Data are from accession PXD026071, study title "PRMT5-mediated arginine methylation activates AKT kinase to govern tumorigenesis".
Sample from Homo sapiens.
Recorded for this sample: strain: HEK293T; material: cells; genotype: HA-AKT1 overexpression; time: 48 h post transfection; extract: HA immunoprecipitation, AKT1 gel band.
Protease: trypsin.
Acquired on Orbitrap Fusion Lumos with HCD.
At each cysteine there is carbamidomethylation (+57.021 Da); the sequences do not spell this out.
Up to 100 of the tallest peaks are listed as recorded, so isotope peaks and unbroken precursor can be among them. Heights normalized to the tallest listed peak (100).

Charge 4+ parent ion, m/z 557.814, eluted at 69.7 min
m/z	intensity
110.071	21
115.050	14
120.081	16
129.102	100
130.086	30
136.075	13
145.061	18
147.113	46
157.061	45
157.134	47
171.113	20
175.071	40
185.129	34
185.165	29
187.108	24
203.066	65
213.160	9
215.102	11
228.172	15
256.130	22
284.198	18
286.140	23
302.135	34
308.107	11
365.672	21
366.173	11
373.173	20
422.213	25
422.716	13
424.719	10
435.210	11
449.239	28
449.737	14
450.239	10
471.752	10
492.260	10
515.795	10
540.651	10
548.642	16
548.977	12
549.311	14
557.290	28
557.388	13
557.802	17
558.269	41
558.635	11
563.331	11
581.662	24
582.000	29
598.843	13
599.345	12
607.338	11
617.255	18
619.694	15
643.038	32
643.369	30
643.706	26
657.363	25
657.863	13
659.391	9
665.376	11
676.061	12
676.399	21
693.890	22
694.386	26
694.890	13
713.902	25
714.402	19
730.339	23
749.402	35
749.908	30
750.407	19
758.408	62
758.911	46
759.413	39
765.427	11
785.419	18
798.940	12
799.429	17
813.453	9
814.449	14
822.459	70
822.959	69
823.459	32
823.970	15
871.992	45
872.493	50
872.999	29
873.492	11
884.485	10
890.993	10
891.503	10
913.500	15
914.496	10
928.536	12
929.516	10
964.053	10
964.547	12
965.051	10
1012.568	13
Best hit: SDVAIVKEGWLHKRGEYIK
Conf.: 99%
Lower-ranked matches: n/a
Mods: none; Chemical formula: C102H162N28O28; Intensity explained: 59%; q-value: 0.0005; Protein match: RAC-alpha serine/threonine-protein kinase (AKT1, P31749); Organism: Homo sapiens; Observed mass: 2227.227 Da; Order not fixed by the main ion series: S1-D2, W10-L11, H12-K13, R14-I18
Labelled peaks: Imm-H 110.071 | y1-H2O+ 129.102 | y1-NH3+ 130.086 | Imm-Y 136.075 | y1+ 147.113 | a2+ 175.071 | b2+ 203.066 | internal-VAI 284.198 | internal-DVA 286.140 | b3+ 302.135 | b4+ 373.173 | y8++ 515.795 | y13+++ 548.642 | y13+++ iso1 548.977 | y13+++ iso2 549.311 | y9-H2O++ 563.331 | y14+++ 581.662 | y14+++ iso1 582.000 | y16+++ 643.038 | y16+++ iso1 643.369 | y16+++ iso2 643.706 | y10++ 665.376 | y17+++ 676.061 | y17+++ iso1 676.399 | y11++ 693.890 | y11++ iso1 694.386 | y11++ iso2 694.890 | y12-H2O++ 749.402 | y12-H2O++ iso1 749.908 | y12-H2O++ iso2 750.407 | y12++ 758.408 | y12++ iso1 758.911 | y12++ iso2 759.413 | y6+ 765.427 | y13-H2O++ 813.453 | y13++ 822.459 | y13++ iso1 822.959 | y13++ iso2 823.459 | y14++ 871.992 | y14++ iso1 872.493 | y14++ iso2 872.999 | y15++ 928.536 | y16++ 964.053 | y16++ iso1 964.547 | y16++ iso2 965.051 | y8-H2O+ 1012.568